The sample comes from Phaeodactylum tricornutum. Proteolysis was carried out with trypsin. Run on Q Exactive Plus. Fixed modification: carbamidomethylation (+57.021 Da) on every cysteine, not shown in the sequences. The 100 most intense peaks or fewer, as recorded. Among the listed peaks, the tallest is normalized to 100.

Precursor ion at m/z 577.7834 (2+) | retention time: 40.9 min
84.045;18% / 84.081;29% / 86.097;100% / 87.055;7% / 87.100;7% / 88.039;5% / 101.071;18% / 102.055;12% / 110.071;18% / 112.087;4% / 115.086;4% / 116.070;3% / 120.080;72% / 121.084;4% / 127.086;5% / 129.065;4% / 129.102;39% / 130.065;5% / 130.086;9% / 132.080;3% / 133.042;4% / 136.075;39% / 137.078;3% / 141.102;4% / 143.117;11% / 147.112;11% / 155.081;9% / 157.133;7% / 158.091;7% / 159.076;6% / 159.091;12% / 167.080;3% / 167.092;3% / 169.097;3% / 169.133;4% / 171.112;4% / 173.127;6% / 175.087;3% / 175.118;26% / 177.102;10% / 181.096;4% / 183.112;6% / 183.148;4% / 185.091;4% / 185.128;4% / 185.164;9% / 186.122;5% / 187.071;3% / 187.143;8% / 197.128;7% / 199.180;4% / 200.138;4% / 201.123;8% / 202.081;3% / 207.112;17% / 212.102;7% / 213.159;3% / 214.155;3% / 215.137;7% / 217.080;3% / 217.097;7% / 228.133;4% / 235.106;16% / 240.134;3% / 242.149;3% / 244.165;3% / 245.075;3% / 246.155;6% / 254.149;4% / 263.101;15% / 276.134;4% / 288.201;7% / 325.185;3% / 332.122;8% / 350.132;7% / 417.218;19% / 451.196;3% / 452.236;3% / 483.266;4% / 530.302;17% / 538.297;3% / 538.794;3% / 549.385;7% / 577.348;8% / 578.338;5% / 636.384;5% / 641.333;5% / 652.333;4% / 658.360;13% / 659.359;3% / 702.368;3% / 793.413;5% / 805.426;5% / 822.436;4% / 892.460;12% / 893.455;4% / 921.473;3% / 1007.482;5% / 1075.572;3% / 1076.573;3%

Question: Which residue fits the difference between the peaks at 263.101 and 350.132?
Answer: Here the gap is 87.031, a match for serine (S) with its residue mass of 87.032.

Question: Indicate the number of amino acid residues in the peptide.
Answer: 10 residues.

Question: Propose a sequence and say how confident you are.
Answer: FDSFQIGNAR
Match confidence: 0.99

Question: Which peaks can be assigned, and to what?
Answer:
* 84.05 = immonium Q-NH3
* 86.10 = immonium L/I
* 87.06 = immonium N
* 87.10 = immonium L/I isotope
* 88.04 = immonium D
* 101.07 = immonium Q
* 112.09 = immonium R-NH3
* 120.08 = immonium F
* 121.08 = immonium F isotope
* 158.09 = y1-NH3
* 175.12 = y1
* 235.11 = a2
* 246.16 = y2
* 263.10 = b2
* 332.12 = b3-H2O
* 350.13 = b3
* 417.22 = y4
* 530.30 = y5
* 641.33 = y6-NH3
* 658.36 = y6
* 659.36 = y6 isotope
* 805.43 = y7
* 892.46 = y8
* 1007.48 = y9

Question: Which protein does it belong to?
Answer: Uncharacterized protein (PTTT1_LOCUS45619, A0A8J9SH78), residues 60 to 69.

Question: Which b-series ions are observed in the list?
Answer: b2 and b3.

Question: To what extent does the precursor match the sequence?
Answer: Taking 577.7831 as the calculated m/z, the error equals +0.5 ppm.